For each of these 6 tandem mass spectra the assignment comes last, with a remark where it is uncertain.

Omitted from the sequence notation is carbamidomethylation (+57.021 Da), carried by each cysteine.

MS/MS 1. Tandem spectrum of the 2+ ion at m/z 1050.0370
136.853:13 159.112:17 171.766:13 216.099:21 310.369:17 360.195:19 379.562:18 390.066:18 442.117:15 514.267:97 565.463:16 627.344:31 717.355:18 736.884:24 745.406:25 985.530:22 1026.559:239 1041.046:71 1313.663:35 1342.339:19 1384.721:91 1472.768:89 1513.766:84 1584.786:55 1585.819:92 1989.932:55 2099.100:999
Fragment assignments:
a2: 159.112
y3: 360.195
y6: 717.355
y9: 1026.559
precursor-H2O(2+): 1041.046
y12: 1313.663
y13: 1384.721
y14: 1513.766
y15: 1584.786
Best match: SVTNLAEATADPVIELDANR, probability 0.90
Precursor error: +2.5 ppm

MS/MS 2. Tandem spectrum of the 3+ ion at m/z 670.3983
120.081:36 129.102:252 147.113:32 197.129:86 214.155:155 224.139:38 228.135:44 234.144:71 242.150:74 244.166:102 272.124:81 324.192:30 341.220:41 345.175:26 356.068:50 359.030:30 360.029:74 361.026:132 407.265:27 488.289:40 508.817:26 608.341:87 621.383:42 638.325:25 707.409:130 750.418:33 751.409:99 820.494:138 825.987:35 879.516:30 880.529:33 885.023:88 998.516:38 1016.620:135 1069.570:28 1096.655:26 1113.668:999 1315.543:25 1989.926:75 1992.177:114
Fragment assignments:
Imm-F: 120.081
y1-H2O: 129.102
y1: 147.113
internal PV: 197.129
a2: 214.155
b2-H2O: 224.139
internal VQ: 228.135
y2: 234.144
b2: 242.150
b3-NH3: 324.192
b3: 341.220
y3-NH3: 345.175
internal PPVL: 407.265
b9-H2O(2+): 488.289
y9(2+): 508.817
y5: 608.341
y11(2+): 621.383
b6-NH3: 638.325
y6: 707.409
b7-H2O: 750.418
b7-NH3: 751.409
y7: 820.494
y15-H2O(2+): 825.987
b16-H2O(2+): 879.516
y9: 1016.620
y10-NH3: 1096.655
y10: 1113.668
Best match: QLVQEGLKPPVLVFVQSK, probability 0.99
Precursor error: +0.5 ppm; Organism: Trichoplusia ni

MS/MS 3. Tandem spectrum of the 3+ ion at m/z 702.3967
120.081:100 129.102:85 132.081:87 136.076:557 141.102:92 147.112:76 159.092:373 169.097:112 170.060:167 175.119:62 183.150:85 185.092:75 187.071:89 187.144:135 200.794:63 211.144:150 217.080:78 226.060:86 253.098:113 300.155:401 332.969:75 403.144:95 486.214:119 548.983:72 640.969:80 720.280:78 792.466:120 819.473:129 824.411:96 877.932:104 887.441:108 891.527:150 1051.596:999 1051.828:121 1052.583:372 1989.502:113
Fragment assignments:
y1-H2O: 129.102
Imm-Y: 136.076
a2: 141.102
y1: 147.112
b2: 169.097
b8: 792.466
b9: 891.527
y9: 1051.596
Best match: APLPSIVNVYPNLTQTHLK, probability 0.90
Precursor error: +0.1 ppm

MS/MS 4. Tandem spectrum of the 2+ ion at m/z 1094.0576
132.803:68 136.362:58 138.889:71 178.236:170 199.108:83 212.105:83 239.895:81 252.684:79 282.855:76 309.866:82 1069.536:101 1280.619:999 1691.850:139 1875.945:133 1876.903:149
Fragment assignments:
b2: 199.108
internal PN: 212.105
y11: 1280.619
y15: 1691.850
y17: 1875.945
Best match: TPLPSPNVTPDNFSTPVFTR, probability 0.60; or none of these, probability 0.40

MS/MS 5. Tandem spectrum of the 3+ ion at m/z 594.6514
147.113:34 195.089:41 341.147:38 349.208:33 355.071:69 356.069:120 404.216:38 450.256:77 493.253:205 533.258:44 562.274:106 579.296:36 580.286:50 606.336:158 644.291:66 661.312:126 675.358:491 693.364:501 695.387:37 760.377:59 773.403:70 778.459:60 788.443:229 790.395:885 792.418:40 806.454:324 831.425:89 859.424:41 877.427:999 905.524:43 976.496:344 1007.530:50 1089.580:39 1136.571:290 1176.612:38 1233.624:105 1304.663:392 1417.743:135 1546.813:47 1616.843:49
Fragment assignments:
y1: 147.113
b2: 195.089
internal PNE: 341.147
y3: 349.208
y4: 450.256
b6: 493.253
y5-NH3: 562.274
y5: 579.296
b7: 606.336
internal PNETTT: 644.291
b8-H2O: 675.358
b8: 693.364
a9: 778.459
b9-H2O: 788.443
y7: 790.395
b9: 806.454
y8-H2O: 859.424
y8: 877.427
b10: 905.524
y9: 976.496
y10: 1089.580
y11: 1176.612
y14: 1417.743
Best match: GHGLGAISLVSPNETTTK, probability 0.99
Precursor error: +0.2 ppm; Organism: Trichoplusia ni

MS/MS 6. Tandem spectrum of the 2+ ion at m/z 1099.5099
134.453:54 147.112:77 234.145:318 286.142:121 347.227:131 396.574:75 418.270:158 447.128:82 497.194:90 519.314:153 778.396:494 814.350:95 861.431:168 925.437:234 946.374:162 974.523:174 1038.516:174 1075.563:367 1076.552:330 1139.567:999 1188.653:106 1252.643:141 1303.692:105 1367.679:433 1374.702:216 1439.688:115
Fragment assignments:
y1: 147.112
y2: 234.145
b3: 286.142
y3: 347.227
y4: 418.270
y5: 519.314
y8: 778.396
y9-CH4SO: 861.431
y9: 925.437
b10: 946.374
y10-CH4SO: 974.523
y10: 1038.516
y11-CH4SO: 1075.563
y11: 1139.567
y12-CH4SO: 1188.653
y12: 1252.643
y13: 1367.679
Best match: IGDSSGNEADITLM[Oxidation]GSDTAISK, probability 0.99
Precursor error: -0.2 ppm; Organism: Trichoplusia ni

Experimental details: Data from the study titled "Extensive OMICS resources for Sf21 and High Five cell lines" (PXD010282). The study covers Spodoptera frugiperda and Trichoplusia ni. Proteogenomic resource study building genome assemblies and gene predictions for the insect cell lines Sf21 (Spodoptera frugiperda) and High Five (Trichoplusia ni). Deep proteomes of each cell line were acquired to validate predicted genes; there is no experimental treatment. The protein sample was treated with trypsin for digestion. Peaks come from MaxQuant's processed lists, in which most multiply charged fragments are given as 1+.